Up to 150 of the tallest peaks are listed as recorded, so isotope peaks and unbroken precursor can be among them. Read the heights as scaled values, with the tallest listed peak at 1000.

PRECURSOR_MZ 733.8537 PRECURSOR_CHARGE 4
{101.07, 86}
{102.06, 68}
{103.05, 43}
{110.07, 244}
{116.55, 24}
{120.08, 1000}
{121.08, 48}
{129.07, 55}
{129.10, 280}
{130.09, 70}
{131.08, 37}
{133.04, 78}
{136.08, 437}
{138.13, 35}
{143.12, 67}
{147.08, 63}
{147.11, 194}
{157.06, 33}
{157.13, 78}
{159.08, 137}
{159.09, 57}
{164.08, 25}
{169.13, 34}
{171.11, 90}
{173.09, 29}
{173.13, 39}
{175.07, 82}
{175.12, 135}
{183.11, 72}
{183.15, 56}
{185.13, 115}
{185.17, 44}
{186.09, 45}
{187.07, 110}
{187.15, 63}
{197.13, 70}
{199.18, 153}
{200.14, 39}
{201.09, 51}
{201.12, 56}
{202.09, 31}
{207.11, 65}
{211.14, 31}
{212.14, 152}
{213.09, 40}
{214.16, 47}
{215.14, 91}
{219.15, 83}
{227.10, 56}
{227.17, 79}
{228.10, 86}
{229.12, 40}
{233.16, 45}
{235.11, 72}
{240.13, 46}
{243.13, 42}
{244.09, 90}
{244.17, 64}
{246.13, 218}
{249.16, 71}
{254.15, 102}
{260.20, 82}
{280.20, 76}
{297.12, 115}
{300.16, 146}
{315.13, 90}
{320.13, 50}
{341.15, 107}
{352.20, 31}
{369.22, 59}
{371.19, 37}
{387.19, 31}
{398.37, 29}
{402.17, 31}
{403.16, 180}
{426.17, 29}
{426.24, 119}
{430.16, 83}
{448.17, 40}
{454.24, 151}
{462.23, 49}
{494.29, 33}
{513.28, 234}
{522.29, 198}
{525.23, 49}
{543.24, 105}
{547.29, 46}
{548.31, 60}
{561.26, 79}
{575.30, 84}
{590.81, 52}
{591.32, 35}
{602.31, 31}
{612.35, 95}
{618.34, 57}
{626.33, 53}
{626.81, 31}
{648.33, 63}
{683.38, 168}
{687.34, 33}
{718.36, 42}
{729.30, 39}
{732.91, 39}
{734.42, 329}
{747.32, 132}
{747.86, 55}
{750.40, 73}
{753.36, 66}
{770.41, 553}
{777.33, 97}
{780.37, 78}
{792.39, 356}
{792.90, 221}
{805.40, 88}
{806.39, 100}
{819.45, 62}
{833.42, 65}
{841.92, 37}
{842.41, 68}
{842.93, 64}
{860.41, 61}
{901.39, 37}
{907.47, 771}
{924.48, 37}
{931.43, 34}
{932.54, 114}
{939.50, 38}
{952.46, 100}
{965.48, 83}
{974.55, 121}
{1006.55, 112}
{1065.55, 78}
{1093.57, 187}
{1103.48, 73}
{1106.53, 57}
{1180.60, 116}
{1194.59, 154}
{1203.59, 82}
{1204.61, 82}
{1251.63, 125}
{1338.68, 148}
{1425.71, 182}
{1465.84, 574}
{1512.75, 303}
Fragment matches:
175.12  y1 +R
369.22  y3 +PP
426.24  y4 +G
513.28  y5 +S
612.35  y6 +V
683.38  y7 +A
770.41  y8 +S
907.47  y9 +H
454.24  y9^2
1006.55  y10 +V
1093.57  y11 +S
547.29  y11^2
1180.60  y12 +S
590.81  y12^2
1251.63  y13 +A
626.33  y13^2
1338.68  y14 +S
1425.71  y15 +S
1512.75  y16 +S
792.39  y17^2 +A
841.92  y18^2 +V
175.07  b2 +SS
448.17  b5 +DSA
561.26  b6 +L
747.32  b8 +DA
860.41  b9 +L
931.43  b10 +A
1103.48  b12 +GD
352.20  y3-NH3
747.86  y16-H2O^2
833.42  y18-NH3^2
157.06  b2-H2O
430.16  b5-H2O
543.24  b6-H2O
729.30  b8-H2O
147.08  a2
101.07  internal AG-CO
129.07  internal AG
131.08  internal SA-CO
143.12  internal VA-CO
157.13  internal AL-CO
159.08  internal SA
171.11  internal VA
185.13  internal AL
187.07  internal DA
201.12  internal LD-CO
229.12  internal LD
244.09  internal AGD
300.16  internal ALD
320.13  internal GDF
371.19  internal ALDA
387.19  internal DSAL
110.07  imm(H)
120.08  imm(F)
121.08  imm(F) isotope
792.90  y17^2 isotope
Leading candidate: SSDSALDALAGDFVASSSASSVHSAVSGPPR
Conf.: 99%
Chemical formula: C122H194N36O48
Monoisotopic mass: 2931.3846 Da
Cleavages seen: 24 of 30
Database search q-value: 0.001
From protein: Calpastatin (cast, A0A8M3ALB2)
Protein positions: 618-648
Residues whose order the peaks leave open: D3-A5, D7-A8, G11-D12

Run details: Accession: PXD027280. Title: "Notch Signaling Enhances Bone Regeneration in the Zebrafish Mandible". Organism of origin: Danio rerio. The study asks how Notch signaling affects bone regeneration after mandibular injury in zebrafish, using pharmacological Notch inhibition and conditional transgenic Notch stimulation. Proteomics of the regenerating mandible tissue was used to examine how Notch shapes the metabolic landscape of the callus. The sample: material: regenerating mandible tissue. The enzyme used for digestion was trypsin. Recorded on Q Exactive HF. Note that fragments of known charge are reported as if singly charged.